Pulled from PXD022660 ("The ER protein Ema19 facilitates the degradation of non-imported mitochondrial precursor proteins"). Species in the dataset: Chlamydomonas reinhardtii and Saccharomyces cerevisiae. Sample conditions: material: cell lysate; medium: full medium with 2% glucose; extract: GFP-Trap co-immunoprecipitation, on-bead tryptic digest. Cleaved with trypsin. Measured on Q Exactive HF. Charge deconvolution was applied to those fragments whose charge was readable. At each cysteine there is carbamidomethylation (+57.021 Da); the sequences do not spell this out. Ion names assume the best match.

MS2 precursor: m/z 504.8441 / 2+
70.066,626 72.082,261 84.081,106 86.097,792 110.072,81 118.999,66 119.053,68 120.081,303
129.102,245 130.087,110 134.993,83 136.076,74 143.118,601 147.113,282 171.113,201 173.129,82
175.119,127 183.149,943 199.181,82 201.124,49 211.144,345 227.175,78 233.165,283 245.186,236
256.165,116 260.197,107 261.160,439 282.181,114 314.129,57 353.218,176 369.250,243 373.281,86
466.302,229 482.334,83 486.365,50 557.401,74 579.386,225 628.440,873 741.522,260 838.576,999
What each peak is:
70.066 imm. P
72.082 imm. V
84.081 imm. K-NH3
86.097 imm. L/I
129.102 y1-H2O
130.087 y1-NH3
143.118 a2
147.113 y1
171.113 b2
183.149 internal-PI-CO
199.181 internal-IL-CO
211.144 internal-PI
227.175 internal-IL
256.165 internal-IAA
260.197 y2
282.181 internal-PIA
353.218 internal-PIAA
369.250 internal-IAAI
373.281 y3
466.302 internal-PIAAI
486.365 y4
557.401 y5
579.386 internal-PIAAIL
628.440 y6
741.522 y7
838.576 y8
Proposed sequence: AVPIAAILIK
Probability: 50%
Competing matches: AVPLAAILIK (50%)
I/L variants: identical fragment masses.
Observed mass: 1007.674 Da